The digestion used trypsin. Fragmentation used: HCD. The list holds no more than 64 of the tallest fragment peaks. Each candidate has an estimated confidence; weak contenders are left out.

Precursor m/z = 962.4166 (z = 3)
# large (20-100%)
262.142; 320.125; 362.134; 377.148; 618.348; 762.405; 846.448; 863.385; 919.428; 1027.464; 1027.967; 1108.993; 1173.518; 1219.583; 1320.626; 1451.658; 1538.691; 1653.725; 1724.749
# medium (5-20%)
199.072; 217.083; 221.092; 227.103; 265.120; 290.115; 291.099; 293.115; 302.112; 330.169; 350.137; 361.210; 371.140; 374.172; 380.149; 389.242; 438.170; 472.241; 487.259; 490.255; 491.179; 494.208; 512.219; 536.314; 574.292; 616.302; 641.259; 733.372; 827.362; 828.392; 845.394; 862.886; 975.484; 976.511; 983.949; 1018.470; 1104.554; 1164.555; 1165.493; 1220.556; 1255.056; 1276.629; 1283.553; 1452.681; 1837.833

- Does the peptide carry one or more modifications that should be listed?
  The answer is no.

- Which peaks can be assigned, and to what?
  262.14 [y2] | 361.21 [y3] | 490.26 [y4] | 618.35 [y5] | 733.37 [y6] | 846.45 [y7] | 1104.55 [y9] | 1219.58 [y10] | 1320.63 [y11] | 1451.66 [y12] | 1538.69 [y13] | 1653.73 [y14] | 827.36 [y14++] | 1724.75 [y15] | 862.89 [y15++] | 1837.83 [y16] | 919.43 [y16++] | 983.95 [y17++] | 1027.46 [y18++] | 1108.99 [y19++] | 1173.52 [y20++] | 1255.06 [y21++] | 1283.55 [y22++] | 320.13 [b3] | 377.15 [b4] | 472.24 [y4-H2O] | 1018.47 [y18-H2O++] | 302.11 [b3-H2O] | 199.07 [int(SE-H2O)] | 217.08 [int(SE)] | 221.09 [int(GY)] | 265.12 [int(YE-CO)] | 293.12 [int(YE)] | 330.17 [int(SEL)] | 350.14 [int(GYE)] | 362.13 [int(EYS-H2O)] | 380.15 [int(EYS)] | 863.39 [y15++ isotope] | 1027.97 [y18++ isotope]

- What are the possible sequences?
  DGFGYEYSELADSMTDEEIDKEVDK (prob. 0.99)

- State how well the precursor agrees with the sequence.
  The mass error is +5.5 ppm, as the calculated m/z is 962.4113.